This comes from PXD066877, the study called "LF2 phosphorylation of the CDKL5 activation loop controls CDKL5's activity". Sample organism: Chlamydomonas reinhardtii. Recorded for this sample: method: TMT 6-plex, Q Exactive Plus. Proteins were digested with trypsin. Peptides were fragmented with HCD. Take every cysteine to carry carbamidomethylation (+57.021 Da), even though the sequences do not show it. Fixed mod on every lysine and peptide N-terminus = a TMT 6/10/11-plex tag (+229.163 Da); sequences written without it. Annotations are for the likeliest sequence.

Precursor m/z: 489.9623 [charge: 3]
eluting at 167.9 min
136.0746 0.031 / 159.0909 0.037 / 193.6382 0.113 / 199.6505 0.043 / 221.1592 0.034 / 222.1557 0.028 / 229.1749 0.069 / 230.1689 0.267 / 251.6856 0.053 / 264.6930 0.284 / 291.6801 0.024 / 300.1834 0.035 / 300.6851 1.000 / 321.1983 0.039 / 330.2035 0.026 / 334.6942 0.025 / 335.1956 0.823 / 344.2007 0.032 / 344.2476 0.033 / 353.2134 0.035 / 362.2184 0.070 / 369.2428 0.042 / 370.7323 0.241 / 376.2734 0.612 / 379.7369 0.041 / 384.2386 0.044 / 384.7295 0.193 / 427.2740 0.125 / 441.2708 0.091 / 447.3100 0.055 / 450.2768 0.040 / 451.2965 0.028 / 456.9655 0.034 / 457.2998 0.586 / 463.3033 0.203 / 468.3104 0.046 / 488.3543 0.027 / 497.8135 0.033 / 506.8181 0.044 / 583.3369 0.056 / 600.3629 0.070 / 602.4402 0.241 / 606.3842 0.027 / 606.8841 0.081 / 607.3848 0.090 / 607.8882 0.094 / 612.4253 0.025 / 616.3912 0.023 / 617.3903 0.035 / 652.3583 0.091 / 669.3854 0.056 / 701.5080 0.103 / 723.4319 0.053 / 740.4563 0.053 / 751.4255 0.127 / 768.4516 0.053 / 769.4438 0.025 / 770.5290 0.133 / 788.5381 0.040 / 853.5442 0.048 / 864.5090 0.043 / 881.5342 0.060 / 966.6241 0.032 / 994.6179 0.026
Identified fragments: 376.2734 -> y1 +K, 602.4402 -> y3 +LL, 701.5080 -> y4 +V, 193.6382 -> b1²⁺ +R, 600.3629 -> b3 +VD, 300.6851 -> b3²⁺, 770.5290 -> y5-H3PO4, 468.3104 -> b2-NH3, 583.3369 -> b3-NH3, 291.6801 -> b3-H2O²⁺, 669.3854 -> b4-H3PO4, 335.1956 -> b4-H3PO4²⁺, 768.4516 -> b5-H3PO4, 384.7295 -> b5-H3PO4²⁺, 881.5342 -> b6-H3PO4, 441.2708 -> b6-H3PO4²⁺, 994.6179 -> b7-H3PO4, 497.8135 -> b7-H3PO4²⁺, 457.2998 -> p-H3PO4³⁺, 230.1689 -> tag ion
Candidates:
- RVDS[+79.9663]VLLK [very high]
Molecular formula: C57[13C]8H117N14[15N]2O19P
Calculated mass: 1466.8628 Da
Error: +1.6 ppm
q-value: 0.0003
From protein: TmcB/TmcC TPR repeats domain-containing protein (CHLRE_01g004157v5, A0A2K3E4W9)
Residues: 1399-1406
Organism: Chlamydomonas reinhardtii
Neutral mass: 1466.865 Da
Residues the ladder does not order: V2-D3